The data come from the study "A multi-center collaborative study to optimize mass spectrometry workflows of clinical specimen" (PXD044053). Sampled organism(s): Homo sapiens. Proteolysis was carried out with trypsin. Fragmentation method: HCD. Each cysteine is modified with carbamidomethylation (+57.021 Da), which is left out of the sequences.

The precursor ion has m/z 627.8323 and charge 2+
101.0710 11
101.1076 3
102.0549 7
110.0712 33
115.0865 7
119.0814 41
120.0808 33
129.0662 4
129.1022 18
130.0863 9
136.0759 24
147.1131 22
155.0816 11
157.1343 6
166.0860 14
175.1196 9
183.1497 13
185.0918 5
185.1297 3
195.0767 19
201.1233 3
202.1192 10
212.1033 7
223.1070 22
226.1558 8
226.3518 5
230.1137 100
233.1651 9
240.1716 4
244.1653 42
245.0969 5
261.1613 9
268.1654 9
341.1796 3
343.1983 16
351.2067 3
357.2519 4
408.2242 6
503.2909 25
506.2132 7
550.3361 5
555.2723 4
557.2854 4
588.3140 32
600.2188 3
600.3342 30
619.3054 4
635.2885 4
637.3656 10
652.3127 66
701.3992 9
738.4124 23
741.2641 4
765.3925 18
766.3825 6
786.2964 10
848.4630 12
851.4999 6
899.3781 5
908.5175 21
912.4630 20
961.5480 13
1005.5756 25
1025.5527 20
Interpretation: TQIFLPM[Oxidation]NFK (prob. 99%)
Mods: oxidation on M7
Calculated monoisotopic mass: 1253.6478 Da
Intensity explained: 46%
Taxon: Homo sapiens
Precursor neutral mass: 1253.650 Da
Annotation:
- 230.11: b2
- 652.31: y5
- 120.08: imm. F
- 588.31: y5-CH4SO
- 147.11: y1
- 1025.55: y8
- 912.46: y7
- 129.10: y1-H2O
- 765.39: y6
- 343.20: b3
- 961.55: y8-CH4SO
- 848.46: y7-CH4SO
- 101.07: imm. Q
- 202.12: a2
- 701.40: y6-CH4SO
- 130.09: y1-NH3
- 212.10: b2-H2O
- 408.22: y3
- 635.29: y5-NH3
- 101.11: imm. K